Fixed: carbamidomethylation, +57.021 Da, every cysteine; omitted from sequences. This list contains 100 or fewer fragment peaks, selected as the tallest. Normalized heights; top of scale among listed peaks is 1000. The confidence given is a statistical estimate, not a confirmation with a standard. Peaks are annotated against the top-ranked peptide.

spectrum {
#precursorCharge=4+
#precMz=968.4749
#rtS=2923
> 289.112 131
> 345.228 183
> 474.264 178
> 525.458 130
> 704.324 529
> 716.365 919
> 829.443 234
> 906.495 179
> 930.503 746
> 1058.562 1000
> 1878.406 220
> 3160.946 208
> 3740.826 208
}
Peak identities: 345.228 y3, 474.264 y4, 704.324 b6, 716.365 y6, 829.443 y7, 930.503 y8, 1058.562 y9
Likeliest peptide: KNNPYSPQGIETNYYLNPNSYNQIQTINQELGR, tentative, 60%

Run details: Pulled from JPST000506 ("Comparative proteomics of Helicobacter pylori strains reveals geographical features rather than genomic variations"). The sample: organism: Helicobacter pylori. The proteins were cleaved with trypsin.